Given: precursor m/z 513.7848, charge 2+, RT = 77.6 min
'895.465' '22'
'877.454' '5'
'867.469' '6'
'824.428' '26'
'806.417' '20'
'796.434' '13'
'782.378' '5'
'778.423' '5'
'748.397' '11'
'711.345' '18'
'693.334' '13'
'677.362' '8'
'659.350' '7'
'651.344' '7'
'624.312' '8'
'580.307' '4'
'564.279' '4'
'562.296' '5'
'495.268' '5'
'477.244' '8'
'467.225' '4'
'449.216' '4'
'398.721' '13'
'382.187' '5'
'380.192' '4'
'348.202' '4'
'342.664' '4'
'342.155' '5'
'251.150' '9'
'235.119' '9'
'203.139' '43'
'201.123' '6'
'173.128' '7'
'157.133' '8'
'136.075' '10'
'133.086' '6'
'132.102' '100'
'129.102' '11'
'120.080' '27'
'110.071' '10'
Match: FPHLESLAL, 99%
Mods: none; Error: +0.5 ppm; Cleavages seen: 6 of 8; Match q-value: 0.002; Protein match: Gamma-tubulin complex component 5 (TUBGCP5, Q96RT8); Location: 1007-1015; Organism: Homo sapiens
Ion assignments: immonium H at 110.071 | immonium F at 120.080 | y1 at 132.102 | internal SL-CO at 173.128 | internal SL at 201.123 | y2 at 203.139 | internal PH at 235.119 | internal HL at 251.150 | internal PHL at 348.202 | internal HLE at 380.192 | b3 at 382.187 | internal HLES at 467.225 | internal PHLE at 477.244 | b4 at 495.268 | internal PHLES at 564.279 | b5 at 624.312 | internal PHLESL at 677.362 | b6-H2O at 693.334 | b6 at 711.345 | a7 at 796.434 | b7-H2O at 806.417 | b7 at 824.428 | a8 at 867.469 | b8-H2O at 877.454 | b8 at 895.465

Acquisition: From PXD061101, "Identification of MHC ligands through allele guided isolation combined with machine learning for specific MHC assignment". The sample originates from Homo sapiens. Recorded for this sample: strain: LP-1; material: cell line MHC class I immunopeptides; extract: 35% acetonitrile C18 elution. A protease was not used on the sample before the peptides were measured. The instrument was Q Exactive, and the fragmentation method was HCD.